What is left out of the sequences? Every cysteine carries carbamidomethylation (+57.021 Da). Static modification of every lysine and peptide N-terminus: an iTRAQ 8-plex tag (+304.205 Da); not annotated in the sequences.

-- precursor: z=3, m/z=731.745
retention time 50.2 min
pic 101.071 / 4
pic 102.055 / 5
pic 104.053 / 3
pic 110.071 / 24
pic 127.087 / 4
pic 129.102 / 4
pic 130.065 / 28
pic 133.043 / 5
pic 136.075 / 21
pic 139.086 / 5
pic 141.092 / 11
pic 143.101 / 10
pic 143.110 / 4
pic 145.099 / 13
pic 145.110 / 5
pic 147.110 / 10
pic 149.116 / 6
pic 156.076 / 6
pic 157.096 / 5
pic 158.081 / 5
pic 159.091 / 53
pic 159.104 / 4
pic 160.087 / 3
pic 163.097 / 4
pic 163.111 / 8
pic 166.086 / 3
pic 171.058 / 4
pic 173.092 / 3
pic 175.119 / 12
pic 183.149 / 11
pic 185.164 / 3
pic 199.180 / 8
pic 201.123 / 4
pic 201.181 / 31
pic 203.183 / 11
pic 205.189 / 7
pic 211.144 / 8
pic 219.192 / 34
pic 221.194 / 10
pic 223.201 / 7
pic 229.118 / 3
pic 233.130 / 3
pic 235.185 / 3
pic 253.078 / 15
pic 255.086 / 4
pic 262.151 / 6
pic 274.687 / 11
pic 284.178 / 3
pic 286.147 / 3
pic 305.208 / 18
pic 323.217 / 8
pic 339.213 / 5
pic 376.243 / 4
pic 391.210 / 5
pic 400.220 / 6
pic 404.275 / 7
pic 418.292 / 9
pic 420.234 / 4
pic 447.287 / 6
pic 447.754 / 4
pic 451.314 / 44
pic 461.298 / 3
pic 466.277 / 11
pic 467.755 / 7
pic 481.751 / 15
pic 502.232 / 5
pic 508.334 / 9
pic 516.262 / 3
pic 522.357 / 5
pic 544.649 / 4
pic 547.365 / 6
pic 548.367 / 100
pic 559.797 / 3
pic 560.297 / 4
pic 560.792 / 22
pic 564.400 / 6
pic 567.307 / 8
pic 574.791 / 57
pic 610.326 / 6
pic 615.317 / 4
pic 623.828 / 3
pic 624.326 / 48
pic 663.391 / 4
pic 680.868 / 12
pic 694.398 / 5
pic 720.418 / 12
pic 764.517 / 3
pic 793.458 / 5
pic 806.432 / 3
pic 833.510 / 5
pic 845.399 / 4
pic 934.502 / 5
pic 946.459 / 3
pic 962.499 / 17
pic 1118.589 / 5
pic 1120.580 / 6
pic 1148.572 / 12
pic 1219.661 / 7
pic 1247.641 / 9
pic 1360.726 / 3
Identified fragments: immonium E at 102.055, immonium W at 159.091, y2++ at 274.687, y1 at 451.314, b5++ at 481.751, y2 at 548.367, b6++ at 574.791, b7-H2O++ at 615.317, b7++ at 624.326, y3 at 663.391, b8++ at 680.868, y4 at 720.418, y5 at 833.510, a5 at 934.502, b5 at 962.499, a6 at 1120.580, b6 at 1148.572, b7 at 1247.641, b8 at 1360.726
Candidate: REEGWWVIIGDPK (confidence 0.99)
Formula: C88[13C]14H157N25[15N]2O26
Calculated monoisotopic mass: 2192.2203 Da
Matched intensity: 41%
Bond coverage: 8 of 12
Protein match: Uncharacterized protein (C7M84_004151, A0A423TL94)
Organism: Penaeus vannamei
Observed mass: 2192.213 Da
Residues whose order the peaks leave open: R1-W5

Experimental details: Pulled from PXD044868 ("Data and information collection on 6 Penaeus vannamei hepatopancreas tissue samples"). The biological material was derived from Penaeus vannamei. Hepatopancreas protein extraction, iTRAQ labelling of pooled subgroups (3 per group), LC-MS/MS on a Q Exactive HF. Recorded for this sample: material: hepatopancreas; treatment: white spot syndrome virus infection; time: 12 h post infection. The proteins underwent trypsin digestion. Recorded on Q Exactive HF.